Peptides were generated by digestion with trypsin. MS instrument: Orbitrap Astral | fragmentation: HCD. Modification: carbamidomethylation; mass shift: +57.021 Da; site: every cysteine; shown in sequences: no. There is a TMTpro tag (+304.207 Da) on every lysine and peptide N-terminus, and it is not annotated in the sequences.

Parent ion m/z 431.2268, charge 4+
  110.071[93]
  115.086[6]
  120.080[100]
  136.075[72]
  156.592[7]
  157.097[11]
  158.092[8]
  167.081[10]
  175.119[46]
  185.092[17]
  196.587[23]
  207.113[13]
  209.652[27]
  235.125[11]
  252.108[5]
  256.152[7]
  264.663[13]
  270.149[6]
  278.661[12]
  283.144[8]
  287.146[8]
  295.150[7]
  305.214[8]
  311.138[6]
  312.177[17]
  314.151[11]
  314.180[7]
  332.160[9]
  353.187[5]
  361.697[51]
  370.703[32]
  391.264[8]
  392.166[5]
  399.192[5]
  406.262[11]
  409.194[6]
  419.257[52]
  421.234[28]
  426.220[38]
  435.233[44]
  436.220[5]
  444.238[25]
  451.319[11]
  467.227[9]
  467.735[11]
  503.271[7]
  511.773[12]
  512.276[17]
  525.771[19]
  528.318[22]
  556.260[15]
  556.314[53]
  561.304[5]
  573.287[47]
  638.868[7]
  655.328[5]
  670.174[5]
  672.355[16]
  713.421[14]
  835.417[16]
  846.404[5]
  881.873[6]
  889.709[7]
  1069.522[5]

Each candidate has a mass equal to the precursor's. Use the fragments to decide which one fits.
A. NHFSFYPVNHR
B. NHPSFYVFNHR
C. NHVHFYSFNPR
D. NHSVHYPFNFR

B, sequence NHPSFYVFNHR. Compare the matched b and y ions: 7 for A, 15 for B, 4 for C and 4 for D.

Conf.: firm, 99%
Ion assignments: 175.119 -> y1, 312.177 -> y2, 156.592 -> y2++, 426.220 -> y3, 573.287 -> y4, 287.146 -> y4++, 672.355 -> y5, 835.417 -> y6, 1069.522 -> y8, 419.257 -> b1, 556.314 -> b2, 278.661 -> b2++, 370.703 -> b4++, 444.238 -> b5++, 525.771 -> b6++, 158.092 -> y1-NH3, 295.150 -> y2-NH3, 409.194 -> y3-NH3, 556.260 -> y4-NH3, 655.328 -> y5-NH3, 270.149 -> b2-NH3++, 361.697 -> b4-H2O++, 435.233 -> b5-H2O++, 391.264 -> a1, 528.318 -> a2, 157.097 -> internal PS-CO, 167.081 -> internal PS-H2O, 185.092 -> internal PS, 252.108 -> internal NH, 283.144 -> internal FY-CO, 311.138 -> internal FY, 314.151 -> internal PSF-H2O, 332.160 -> internal PSF, 110.071 -> Imm-H, 120.080 -> Imm-F, 136.075 -> Imm-Y, 305.214 -> cleaved tag